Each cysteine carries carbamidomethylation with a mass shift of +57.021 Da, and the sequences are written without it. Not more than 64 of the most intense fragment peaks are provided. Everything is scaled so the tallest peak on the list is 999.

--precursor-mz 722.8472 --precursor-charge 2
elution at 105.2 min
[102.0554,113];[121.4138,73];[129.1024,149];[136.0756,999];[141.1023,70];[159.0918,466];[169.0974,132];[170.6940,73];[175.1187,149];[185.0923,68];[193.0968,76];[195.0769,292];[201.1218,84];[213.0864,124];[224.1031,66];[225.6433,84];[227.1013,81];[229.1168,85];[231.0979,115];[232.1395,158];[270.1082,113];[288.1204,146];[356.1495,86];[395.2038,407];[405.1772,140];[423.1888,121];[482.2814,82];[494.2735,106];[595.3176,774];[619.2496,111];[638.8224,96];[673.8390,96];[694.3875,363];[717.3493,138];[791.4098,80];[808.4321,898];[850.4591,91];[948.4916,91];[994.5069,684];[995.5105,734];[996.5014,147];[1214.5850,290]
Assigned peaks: y1 (175.1187) | y2 (232.1395) | y3 (395.2038) | y4 (494.2735) | y5 (595.3176) | y6 (694.3875) | y7 (808.4321) | y8 (994.5069) | y10 (1214.5850) | b2 (231.0979) | b3 (288.1204) | y7-NH3 (791.4098) | b2-H2O (213.0864) | b3-H2O (270.1082) | b5-H2O (619.2496) | a1 (102.0554) | int(VT) (201.1218) | immonium Y (136.0756) | immonium W (159.0918) | y8+i (995.5105)
Possible sequences:
1. ETGYWNVTVYGR (prob. 99%)
Modifications: none; Backbone bonds with an ion: 10 of 11; Protein match: Unconventional myosin-X (MYO10, Q9HD67); Location: 1460-1471; Protein's organism: Homo sapiens; Precursor neutral mass: 1443.680 Da; Order not fixed by the main ion series: E1-T2

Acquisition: The sample comes from Homo sapiens. Conditions of this sample: strain: OVCAR3; material: exosomes from cell culture; health: epithelial ovarian cancer; method: Q Exactive LC-MS/MS. Proteins were digested with trypsin. Fragmented using HCD.